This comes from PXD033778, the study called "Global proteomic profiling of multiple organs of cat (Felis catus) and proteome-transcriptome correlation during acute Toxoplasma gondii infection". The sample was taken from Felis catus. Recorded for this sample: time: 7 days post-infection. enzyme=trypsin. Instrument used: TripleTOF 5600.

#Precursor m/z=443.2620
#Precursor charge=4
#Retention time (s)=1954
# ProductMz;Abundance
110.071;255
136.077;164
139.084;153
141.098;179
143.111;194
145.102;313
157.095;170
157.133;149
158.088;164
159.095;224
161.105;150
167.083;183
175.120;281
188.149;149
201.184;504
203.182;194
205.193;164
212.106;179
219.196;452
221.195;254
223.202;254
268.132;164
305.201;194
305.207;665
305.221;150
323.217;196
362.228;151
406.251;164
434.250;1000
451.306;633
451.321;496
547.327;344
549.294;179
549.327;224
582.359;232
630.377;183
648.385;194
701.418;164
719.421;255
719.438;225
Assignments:
451.32,y_1 +K[+304.2054]
582.36,y_2 +M
434.25,b_1 +[+304.2054]-E
648.39,b_3 +IT
719.42,b_4 +A
630.38,b_3-H2O
701.42,b_4-H2O
Interpretation: [+304.2054]-EITALAPSTMK[+304.2054]
P(correct): 99%
PTMs: an iTRAQ 8-plex tag on the N-terminus and an iTRAQ 8-plex tag on K11; Mass error: -1.7 ppm; Backbone bonds with an ion: 5 of 10; Observed mass: 1769.019 Da